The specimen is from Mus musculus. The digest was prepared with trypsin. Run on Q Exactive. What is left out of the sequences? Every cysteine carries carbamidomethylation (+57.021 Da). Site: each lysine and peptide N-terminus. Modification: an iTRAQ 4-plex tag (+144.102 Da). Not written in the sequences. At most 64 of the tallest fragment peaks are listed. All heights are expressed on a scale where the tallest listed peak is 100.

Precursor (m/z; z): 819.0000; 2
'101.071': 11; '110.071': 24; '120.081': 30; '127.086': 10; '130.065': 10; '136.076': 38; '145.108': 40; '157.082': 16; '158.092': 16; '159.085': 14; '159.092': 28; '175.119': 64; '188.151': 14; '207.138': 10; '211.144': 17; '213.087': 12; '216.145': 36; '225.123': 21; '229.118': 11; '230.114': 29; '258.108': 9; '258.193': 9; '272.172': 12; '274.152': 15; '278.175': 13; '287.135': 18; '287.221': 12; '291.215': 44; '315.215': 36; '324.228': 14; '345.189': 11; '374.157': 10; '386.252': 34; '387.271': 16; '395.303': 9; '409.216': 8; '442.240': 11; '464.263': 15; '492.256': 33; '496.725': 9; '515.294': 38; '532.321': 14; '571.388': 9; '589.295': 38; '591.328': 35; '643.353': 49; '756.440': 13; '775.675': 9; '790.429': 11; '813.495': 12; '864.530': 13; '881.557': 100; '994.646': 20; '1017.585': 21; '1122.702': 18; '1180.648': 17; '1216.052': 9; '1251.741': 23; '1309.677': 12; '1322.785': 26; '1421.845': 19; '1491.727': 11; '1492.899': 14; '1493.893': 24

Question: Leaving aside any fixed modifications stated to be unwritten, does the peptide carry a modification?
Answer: No modifications to list.

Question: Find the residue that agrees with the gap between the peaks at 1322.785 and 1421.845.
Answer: For a gap of 99.060, the match is valine (V), with residue mass 99.068.

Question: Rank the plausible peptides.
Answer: AVAEQIPLLVQGVR, 99%

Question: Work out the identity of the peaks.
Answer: {"immonium Q": 101.071, "cleaved tag": 145.108, "y1-NH3": 158.092, "y1": 175.119, "a1": 188.151, "int. IP": 211.144, "b1": 216.145, "int. EQ-CO": 230.114, "int. EQ": 258.108, "a2": 287.221, "b2": 315.215, "int. IPL": 324.228, "b3": 386.252, "y4-NH3": 442.240, "b4": 515.294, "b5": 643.353, "b6": 756.440, "y8-NH3": 864.530, "y8": 881.557, "y9": 994.646, "y10": 1122.702, "y11": 1251.741, "y12": 1322.785, "y13": 1421.845}

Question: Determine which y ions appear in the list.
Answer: y1, y8, y9, y10, y11, y12 and y13.

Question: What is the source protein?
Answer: Talin-1 (Tln1, P26039), residues 958 to 971.